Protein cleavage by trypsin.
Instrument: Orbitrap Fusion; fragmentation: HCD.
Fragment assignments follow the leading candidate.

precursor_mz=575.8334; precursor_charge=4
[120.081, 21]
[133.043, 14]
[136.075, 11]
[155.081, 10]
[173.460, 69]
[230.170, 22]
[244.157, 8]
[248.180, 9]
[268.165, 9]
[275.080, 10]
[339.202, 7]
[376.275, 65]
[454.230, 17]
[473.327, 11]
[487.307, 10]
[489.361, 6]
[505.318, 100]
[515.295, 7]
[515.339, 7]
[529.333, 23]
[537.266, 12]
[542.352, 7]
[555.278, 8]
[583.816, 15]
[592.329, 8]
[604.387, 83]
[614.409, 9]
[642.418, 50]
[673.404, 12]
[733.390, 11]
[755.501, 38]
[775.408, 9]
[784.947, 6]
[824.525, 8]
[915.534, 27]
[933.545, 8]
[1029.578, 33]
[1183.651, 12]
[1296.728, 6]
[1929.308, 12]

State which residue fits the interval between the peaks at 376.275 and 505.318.
Difference 129.043, in line with glutamate (E) (residue mass 129.043).

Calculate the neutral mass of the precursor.
Computed: 2299.304 Da. Method: (m/z − 1.00728) × 4.

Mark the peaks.
376.275	y1+ +K[TMT6plex]
505.318	y2+ +E
604.387	y3+ +V
933.545	y6+ +DTI
529.333	b2+ +[TMT6plex]-WL
642.418	b3+ +L
755.501	b4+ +L
915.534	b5+ +C[Carbamidomethyl]
1029.578	b6+ +N
1183.651	b8+ +PG
1296.728	b9+ +L
487.307	y2-H2O+
244.157	y2-H2O++
155.081	PG internal
268.165	PGL internal
275.080	C[Carbamidomethyl]N internal
339.202	PGLA internal
454.230	PGLAD internal
555.278	PGLADT internal
133.043	imm C(cam)
230.170	cleaved tag

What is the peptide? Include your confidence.
[TMT6plex]-WLLLC[Carbamidomethyl]NPGLADTIVEK[TMT6plex] (secure)

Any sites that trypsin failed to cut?
Zero.

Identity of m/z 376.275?
Ion y1+ is the peak at m/z 376.275: the last residue (K), charge 1+.

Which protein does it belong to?
Glycogen phosphorylase, brain form (PYGB, P11216), residues 492 to 507.